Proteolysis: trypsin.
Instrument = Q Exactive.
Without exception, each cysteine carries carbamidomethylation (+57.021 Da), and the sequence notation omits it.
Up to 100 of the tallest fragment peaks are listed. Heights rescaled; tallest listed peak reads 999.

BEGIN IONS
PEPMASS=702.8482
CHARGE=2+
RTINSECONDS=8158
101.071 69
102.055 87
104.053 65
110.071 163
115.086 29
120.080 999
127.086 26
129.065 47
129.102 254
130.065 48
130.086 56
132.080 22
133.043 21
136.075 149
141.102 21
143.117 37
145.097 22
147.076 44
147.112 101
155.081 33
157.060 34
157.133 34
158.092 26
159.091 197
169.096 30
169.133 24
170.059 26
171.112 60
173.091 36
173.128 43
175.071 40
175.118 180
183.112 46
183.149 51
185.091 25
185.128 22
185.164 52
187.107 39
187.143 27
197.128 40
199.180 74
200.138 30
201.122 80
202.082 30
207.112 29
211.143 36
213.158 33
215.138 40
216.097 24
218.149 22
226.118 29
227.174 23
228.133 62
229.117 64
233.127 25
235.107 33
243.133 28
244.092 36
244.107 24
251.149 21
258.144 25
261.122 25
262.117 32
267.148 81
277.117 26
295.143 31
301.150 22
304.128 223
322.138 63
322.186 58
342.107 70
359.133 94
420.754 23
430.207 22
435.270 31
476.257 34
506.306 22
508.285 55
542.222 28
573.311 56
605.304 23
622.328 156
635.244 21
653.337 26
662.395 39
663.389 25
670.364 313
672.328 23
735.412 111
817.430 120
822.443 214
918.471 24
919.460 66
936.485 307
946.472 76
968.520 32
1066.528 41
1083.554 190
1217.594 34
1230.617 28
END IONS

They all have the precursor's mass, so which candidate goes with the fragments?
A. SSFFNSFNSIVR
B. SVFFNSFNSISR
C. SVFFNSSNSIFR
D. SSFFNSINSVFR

Option D: SSFFNSINSVFR. For the b and y ions, the match counts are 8 for A, 2 for B, 4 for C and 11 for D.

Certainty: confident
Ions assigned:
y1: 175.12
y2: 322.19
y4: 508.29
y5: 622.33
y6: 735.41
y7: 822.44
y8: 936.49
y9: 1083.55
y10: 1230.62
b2: 175.07
b3: 322.14
y1-NH3: 158.09
y5-NH3: 605.30
y8-H2O: 918.47
y8-NH3: 919.46
y9-NH3: 1066.53
b2-H2O: 157.06
b3-H2O: 304.13
a2: 147.08
internal-SV-H2O: 169.10
internal-SI-CO: 173.13
internal-SI-H2O: 183.11
internal-SV: 187.11
internal-IN-CO: 200.14
internal-SI: 201.12
internal-NS: 202.08
internal-SF-CO: 207.11
internal-IN: 228.13
internal-SF: 235.11
internal-FN: 262.12
internal-FF-CO: 267.15
internal-FF: 295.14
internal-NSV: 301.15
immonium F: 120.08